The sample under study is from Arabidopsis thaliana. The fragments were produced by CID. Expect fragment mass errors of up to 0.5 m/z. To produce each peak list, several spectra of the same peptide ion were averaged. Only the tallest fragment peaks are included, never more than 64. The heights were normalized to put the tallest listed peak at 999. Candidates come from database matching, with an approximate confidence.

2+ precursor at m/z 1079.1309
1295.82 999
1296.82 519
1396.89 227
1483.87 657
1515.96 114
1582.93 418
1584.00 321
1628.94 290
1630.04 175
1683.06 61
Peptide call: [+304.2054]-GNVVSTPTIAGTILPGVTR [0.90]
PTMs: an iTRAQ 8-plex tag on the N-terminus; Molecular formula: C88[13C]7H165N26[15N]O29; Calculated mass: 2156.2472 Da; Share of listed intensity explained: 98%; Protein: Methionine aminotransferase BCAT4 (BCAT4, Q9LE06); Organism: Arabidopsis thaliana
Interpreted peaks: 1295.82 (y13), 1296.82 (y13 isotope), 1396.89 (y14), 1483.87 (y15), 1515.96 (b13), 1582.93 (y16), 1584.00 (y16 isotope), 1628.94 (b14), 1630.04 (b14 isotope)